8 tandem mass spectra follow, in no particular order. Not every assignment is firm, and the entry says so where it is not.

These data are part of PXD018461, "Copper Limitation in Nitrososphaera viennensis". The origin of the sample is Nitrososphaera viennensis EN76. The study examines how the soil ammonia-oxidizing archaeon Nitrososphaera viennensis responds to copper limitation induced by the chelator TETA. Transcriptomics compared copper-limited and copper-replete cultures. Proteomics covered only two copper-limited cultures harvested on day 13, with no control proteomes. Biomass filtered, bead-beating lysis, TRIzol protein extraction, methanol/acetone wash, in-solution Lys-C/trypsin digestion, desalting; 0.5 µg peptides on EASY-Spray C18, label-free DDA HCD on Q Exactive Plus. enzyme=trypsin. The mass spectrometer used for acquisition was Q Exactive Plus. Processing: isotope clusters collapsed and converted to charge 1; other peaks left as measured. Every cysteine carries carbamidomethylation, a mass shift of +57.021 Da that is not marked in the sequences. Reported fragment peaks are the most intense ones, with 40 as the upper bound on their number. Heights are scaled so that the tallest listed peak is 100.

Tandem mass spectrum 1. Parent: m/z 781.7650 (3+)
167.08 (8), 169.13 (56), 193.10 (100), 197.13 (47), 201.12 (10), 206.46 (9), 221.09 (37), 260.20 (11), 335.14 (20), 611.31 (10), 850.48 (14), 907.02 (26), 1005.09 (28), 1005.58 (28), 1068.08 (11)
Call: GYNPVIDADLSEVGKAVELILK
Match probability: 0.60
Annotated peaks: 169.13 = internal PV-CO, 193.10 = a2, 197.13 = internal PV, 201.12 = internal LS, 221.09 = b2, 260.20 = y2, 335.14 = b3, 850.48 = y16^2+, 907.02 = y17^2+, 1005.09 = y19^2+

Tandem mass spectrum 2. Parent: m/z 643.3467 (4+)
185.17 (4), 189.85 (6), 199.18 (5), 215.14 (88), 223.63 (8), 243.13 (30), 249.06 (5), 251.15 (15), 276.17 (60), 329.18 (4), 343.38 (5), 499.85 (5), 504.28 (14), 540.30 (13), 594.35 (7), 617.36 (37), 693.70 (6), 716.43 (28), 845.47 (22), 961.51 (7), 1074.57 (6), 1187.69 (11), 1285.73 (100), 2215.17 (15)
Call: EILHTAGRVEVGQTPHEVLVETR
Match probability: 0.90
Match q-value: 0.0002
Protein: Poly(3-hydroxyalkanoate) polymerase subunit PhaC (phaC, A0A060HGM9)
Order taken from the database: E1-I2, H4-T14, P15-H16, V20-E21, T22-R23
Annotated peaks: 215.14 = a2, 243.13 = b2, 251.15 = internal LH, 276.17 = y2, 504.28 = y4, 540.30 = y9^2+, 617.36 = y5, 716.43 = y6, 845.47 = y7, 2215.17 = y20

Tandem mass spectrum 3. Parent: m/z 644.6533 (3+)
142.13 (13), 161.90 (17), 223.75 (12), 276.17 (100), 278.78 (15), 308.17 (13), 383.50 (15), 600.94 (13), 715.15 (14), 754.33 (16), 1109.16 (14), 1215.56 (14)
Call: AVHQLAEEATKAYEDTR
Match probability: 0.60
Annotated peaks: 276.17 = y2, 308.17 = b3, 754.33 = y6

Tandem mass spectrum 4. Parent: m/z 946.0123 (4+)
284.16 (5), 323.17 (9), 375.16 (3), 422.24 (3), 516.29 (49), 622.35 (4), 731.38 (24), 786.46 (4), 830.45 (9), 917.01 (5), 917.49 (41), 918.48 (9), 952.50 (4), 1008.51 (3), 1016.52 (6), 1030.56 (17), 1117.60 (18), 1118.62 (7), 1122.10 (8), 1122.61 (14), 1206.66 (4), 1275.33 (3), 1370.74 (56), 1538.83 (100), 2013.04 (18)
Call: RAKDDFLLANAEVTANSITIVPAPGVSLSVNTPPFR
Match probability: 0.60
Annotated peaks: 323.17 = internal PAPG, 422.24 = internal PAPGV, 516.29 = y4, 731.38 = y6, 830.45 = y7, 917.49 = y8, 1030.56 = b9, 1117.60 = y10, 1122.10 = b21^2+, 1122.61 = b21^2+ isotope, 1370.74 = y13, 1538.83 = y15, 2013.04 = b19-H2O

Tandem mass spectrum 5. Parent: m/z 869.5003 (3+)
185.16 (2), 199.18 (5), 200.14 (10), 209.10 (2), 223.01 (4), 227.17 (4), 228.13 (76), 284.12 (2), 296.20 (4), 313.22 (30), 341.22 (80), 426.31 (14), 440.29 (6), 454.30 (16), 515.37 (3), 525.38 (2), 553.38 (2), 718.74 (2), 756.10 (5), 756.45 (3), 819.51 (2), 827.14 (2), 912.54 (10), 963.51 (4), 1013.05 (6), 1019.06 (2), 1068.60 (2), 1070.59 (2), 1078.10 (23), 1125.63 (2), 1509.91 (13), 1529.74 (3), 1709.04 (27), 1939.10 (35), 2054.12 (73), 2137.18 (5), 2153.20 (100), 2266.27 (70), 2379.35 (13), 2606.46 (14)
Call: GGIIIVDDDAKPIGIITERDIVRK
Match probability: 0.90
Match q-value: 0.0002
Protein: Putative CBS domain-containing signal transduction (NVIE_024740, A0A060HML9)
Order taken from the database: G1-I3, P12-D20, I21-K24
Annotated peaks: 199.18 = internal II-CO, 200.14 = a3, 227.17 = internal II, 228.13 = b3, 313.22 = a4, 341.22 = b4, 426.31 = a5, 454.30 = b5, 515.37 = y4, 525.38 = a6, 553.38 = b6, 819.51 = y14^2+, 912.54 = y16^2+, 1019.06 = y18-NH3^2+, 1509.91 = y13, 1709.04 = y15, 1939.10 = y17, 2054.12 = y18, 2153.20 = y19, 2266.27 = y20, 2379.35 = y21

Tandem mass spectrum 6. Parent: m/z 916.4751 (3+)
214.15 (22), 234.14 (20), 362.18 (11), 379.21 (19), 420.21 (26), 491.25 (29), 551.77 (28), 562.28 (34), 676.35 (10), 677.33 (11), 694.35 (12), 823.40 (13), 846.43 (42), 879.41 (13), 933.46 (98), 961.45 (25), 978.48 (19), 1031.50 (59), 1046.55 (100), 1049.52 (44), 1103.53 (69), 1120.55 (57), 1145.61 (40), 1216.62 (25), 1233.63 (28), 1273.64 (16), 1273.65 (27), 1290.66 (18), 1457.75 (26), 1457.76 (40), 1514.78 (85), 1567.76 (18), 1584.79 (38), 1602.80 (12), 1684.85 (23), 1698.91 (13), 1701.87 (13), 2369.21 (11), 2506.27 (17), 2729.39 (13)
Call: QIHSIDFHAAIGPSQVLSGNIAAGESK
Match probability: 0.99
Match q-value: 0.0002
Protein: Copper-containing nitrite reductase (nirK, A0A060HKX3)
Order taken from the database: Q1-I2, S4-D6, F7-H8, P13-Q15, G19-I21, G24-E25, S26-K27
Annotated peaks: 214.15 = a2, 234.14 = y2, 362.18 = b3-NH3, 379.21 = b3, 420.21 = y4, 491.25 = y5, 551.77 = b10-H2O^2+, 562.28 = y6, 676.35 = b6-H2O, 677.33 = b6-NH3, 694.35 = b6, 823.40 = b7-H2O, 846.43 = y9, 933.46 = y10, 961.45 = b8-NH3, 978.48 = b8, 1031.50 = b9-H2O, 1046.55 = y11, 1049.52 = b9, 1103.53 = b10-NH3, 1120.55 = b10, 1145.61 = y12, 1216.62 = b11-NH3, 1233.63 = b11, 1273.64 = b12-NH3, 1290.66 = b12, 1457.76 = y15, 1514.78 = y16, 1584.79 = b15-H2O, 1602.80 = b15, 1684.85 = b16-NH3, 1698.91 = y18, 1701.87 = b16, 2369.21 = y24, 2506.27 = y25

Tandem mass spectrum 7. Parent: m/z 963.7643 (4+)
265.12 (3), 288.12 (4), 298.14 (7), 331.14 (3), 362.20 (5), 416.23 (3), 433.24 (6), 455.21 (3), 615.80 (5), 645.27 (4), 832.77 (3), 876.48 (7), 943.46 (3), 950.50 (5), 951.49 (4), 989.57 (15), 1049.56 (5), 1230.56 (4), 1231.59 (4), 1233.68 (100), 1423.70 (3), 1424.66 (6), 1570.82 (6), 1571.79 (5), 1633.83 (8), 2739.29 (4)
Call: ATEDEVKAVSEALQVPAEPLTINGGVPFLSSGIVANTK
Match probability: 0.60
Annotated peaks: 288.12 = internal SEA, 298.14 = internal PAE, 362.20 = y3, 433.24 = y4, 615.80 = b12^2+, 645.27 = b6, 876.48 = y9, 943.46 = b9, 989.57 = y10, 1230.56 = b12, 1233.68 = y12, 1423.70 = b28-NH3^2+, 1570.82 = b15

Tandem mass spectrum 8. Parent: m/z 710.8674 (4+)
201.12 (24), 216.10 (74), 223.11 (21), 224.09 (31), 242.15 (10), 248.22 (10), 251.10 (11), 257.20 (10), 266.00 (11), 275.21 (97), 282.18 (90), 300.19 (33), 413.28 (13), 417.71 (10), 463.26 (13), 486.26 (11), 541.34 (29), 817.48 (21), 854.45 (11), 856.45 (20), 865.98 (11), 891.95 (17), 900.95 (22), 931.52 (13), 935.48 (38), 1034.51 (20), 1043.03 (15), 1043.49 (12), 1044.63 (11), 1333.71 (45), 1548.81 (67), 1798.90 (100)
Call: VSLLQSQNTASYSQGMTLNGKELDKK
Match probability: 0.90
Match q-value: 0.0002
Protein: Putative anaerobic ribonucleoside-triphosphate reductase (NVIE_020280, A0A060HM85)
Order taken from the database: V1-L3, S6-Q7, N8-T9, S13-Q14, G15-L18, G20-D24
Annotated peaks: 201.12 = internal SL, 216.10 = internal QS, 223.11 = internal SY-CO, 242.15 = internal LQ, 251.10 = internal SY, 257.20 = y2-H2O, 275.21 = y2, 282.18 = b3-H2O, 300.19 = b3, 413.28 = b4, 541.34 = b5, 817.48 = y7, 856.45 = y15^2+, 931.52 = y8, 935.48 = y17^2+, 1034.51 = y19-NH3^2+, 1043.03 = y19^2+, 1333.71 = y12, 1548.81 = y14, 1798.90 = y16